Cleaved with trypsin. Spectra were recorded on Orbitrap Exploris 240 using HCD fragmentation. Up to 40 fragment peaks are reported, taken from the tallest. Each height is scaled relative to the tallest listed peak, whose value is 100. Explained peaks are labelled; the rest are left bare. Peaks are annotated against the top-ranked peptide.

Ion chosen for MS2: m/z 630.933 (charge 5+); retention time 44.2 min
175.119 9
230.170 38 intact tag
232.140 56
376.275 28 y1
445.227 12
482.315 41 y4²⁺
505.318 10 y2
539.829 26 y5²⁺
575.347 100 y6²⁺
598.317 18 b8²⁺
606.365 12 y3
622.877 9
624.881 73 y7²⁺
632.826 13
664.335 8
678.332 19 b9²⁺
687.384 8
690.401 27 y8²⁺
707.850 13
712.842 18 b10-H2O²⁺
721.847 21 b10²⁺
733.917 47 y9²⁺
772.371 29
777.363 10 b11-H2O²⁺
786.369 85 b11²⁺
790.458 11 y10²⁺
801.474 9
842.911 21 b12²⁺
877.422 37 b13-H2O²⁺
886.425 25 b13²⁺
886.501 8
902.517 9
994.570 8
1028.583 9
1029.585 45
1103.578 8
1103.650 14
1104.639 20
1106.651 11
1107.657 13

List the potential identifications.
[TMT6plex]-VHTVRDEEC[Carbamidomethyl]SELSMVADK[TMT6plex]TEK[TMT6plex]
Probability correct: 0.99

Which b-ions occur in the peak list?
b8, b9, b10, b11, b12 and b13.

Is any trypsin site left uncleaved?
2, C-terminal to R5 and K18.

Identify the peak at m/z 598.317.
The peak at m/z 598.317 is the ion b8²⁺, which here means the first 8 residues (VHTVRDEE), charge 2+.

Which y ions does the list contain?
y1, y2, y3, y4, y5, y6, y7, y8, y9 and y10.